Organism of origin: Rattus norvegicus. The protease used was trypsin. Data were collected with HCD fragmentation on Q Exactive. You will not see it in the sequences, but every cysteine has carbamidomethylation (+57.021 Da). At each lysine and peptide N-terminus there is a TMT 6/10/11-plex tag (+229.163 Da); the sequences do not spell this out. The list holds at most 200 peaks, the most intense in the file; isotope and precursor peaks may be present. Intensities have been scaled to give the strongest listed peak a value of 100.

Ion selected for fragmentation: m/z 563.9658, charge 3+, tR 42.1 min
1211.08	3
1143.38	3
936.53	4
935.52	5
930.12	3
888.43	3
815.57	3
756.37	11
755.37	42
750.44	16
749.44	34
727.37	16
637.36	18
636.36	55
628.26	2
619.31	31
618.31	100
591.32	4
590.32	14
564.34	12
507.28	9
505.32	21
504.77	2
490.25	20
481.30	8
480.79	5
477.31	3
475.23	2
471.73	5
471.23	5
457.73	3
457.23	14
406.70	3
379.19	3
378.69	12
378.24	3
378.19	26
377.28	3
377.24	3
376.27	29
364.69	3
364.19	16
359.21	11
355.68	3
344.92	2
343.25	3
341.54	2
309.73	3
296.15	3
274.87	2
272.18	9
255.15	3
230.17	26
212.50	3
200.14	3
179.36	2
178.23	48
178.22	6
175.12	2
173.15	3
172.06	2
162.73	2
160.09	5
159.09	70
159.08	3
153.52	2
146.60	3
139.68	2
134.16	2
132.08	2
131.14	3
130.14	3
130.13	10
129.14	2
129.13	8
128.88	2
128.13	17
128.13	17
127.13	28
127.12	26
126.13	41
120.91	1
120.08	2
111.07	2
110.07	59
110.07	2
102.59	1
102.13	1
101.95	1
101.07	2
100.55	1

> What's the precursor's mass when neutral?
Using (m/z − 1.00728) × 3, the mass is 1688.876 Da.

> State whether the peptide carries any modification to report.
No, there is none to report.

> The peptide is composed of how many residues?
Its length is 9 residues.

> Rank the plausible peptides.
{"EMQHWIMEK": "99%"}

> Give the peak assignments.
- 101.07: immonium Q
- 110.07: immonium H
- 111.07: immonium H 13C
- 126.13: reporter ion
- 127.12: reporter ion
- 127.13: reporter ion
- 128.13: reporter ion
- 128.13: reporter ion
- 129.13: reporter ion
- 129.14: reporter ion
- 130.13: reporter ion
- 130.14: reporter ion
- 131.14: reporter ion
- 159.09: immonium W
- 160.09: immonium W 13C
- 230.17: whole tag
- 359.21: b1
- 376.27: y1
- 377.28: y1 13C
- 378.19: b4(2+)
- 378.69: b4(2+) 13C
- 471.23: b5(2+)
- 471.73: b5(2+) 13C
- 490.25: b2
- 505.32: y2
- 590.32: a3
- 591.32: a3 13C
- 618.31: b3
- 619.31: b3 13C
- 636.36: y3
- 637.36: y3 13C
- 727.37: a4
- 749.44: y4
- 750.44: y4 13C
- 755.37: b4
- 756.37: b4 13C
- 935.52: y5
- 936.53: y5 13C

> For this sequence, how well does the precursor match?
Theoretical m/z = 563.9667, thus error = -1.7 ppm.